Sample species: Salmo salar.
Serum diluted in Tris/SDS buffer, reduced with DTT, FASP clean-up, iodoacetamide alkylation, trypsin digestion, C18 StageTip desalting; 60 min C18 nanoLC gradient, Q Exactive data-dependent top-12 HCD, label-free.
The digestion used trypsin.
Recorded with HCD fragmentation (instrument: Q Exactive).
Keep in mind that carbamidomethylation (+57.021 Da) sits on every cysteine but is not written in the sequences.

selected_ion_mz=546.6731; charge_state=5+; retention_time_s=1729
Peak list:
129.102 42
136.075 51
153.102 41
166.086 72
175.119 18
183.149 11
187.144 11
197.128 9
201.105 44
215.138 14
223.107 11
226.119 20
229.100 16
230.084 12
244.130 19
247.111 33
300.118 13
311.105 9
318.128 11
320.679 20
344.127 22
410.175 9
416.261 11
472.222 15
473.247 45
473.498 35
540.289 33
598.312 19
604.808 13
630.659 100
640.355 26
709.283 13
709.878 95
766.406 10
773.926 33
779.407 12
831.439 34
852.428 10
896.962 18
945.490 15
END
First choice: VM[+15.9949]YSETIPMDKPIEARPDSHIQR
Estimated confidence: 0.99
Runners-up: none found
Modified residues: oxidation on M2; Molecular formula: C117H189N33O38S2; Monoisotopic mass: 2728.3313 Da; Bonds covered: 13 of 22; Source protein: Inter-alpha-trypsin inhibitor heavy chain H3 isoform X1 (LOC106583443, A0A1S3P657); Location: 508-530; Order taken from the database: V1-M2, S4-I7, P12-I13, A15-R16, P17-D18, S19-H20, I21-Q22
Ions assigned:
630.659  y16+++
709.878  y12++
136.075  immonium Y
831.439  y14++
540.289  y9++
247.111  b2
773.926  y13++
640.355  y5
344.127  internal PMD
320.679  y5++
598.312  y15+++
244.130  internal DK
175.119  y1
896.962  y15++
229.100  b2-H2O
945.490  y16++
472.222  internal PMDK
215.138  internal TI
604.808  y10++
709.283  b6-H2O
300.118  internal PDS
187.144  internal TI-CO
416.261  y3
318.128  internal SET
852.428  y7
311.105  internal M[+15.9949]Y
410.175  b3
197.128  internal TI-H2O